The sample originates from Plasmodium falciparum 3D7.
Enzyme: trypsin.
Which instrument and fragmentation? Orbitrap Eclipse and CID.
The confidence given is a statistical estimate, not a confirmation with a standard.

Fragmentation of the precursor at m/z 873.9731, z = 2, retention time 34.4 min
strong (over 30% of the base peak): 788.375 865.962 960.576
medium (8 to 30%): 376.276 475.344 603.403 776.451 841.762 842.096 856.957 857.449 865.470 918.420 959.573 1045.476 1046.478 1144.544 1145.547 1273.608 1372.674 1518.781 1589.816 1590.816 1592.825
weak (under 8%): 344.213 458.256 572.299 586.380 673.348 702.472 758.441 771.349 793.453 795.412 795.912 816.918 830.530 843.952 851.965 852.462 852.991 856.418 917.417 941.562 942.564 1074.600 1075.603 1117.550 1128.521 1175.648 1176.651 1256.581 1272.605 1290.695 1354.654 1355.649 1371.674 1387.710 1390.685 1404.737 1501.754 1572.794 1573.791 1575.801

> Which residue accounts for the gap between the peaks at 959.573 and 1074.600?
They sit 115.027 apart, and that matches aspartate (D) (residue mass 115.027).

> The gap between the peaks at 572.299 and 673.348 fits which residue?
The peaks are 101.049 apart, matching threonine (T) with residue mass 101.048.

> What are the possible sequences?
[+229.1629]-NNNTDEQVQVK[+229.1629]
Confidence in the match: 99%

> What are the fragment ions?
376.276 is y1, 475.344 is y2, 603.403 is y3, 702.472 is y4, 830.530 is y5, 959.573 is y6, 1074.600 is y7, 1175.648 is y8, 344.213 is b1, 458.256 is b2, 572.299 is b3, 673.348 is b4, 788.375 is b5, 917.417 is b6, 1045.476 is b7, 1144.544 is b8, 1272.605 is b9, 1371.674 is b10, 586.380 is y3-NH3, 941.562 is y6-H2O, 771.349 is b5-NH3, 1354.654 is b10-NH3, 918.420 is b6 iso1

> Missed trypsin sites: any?
No site was missed.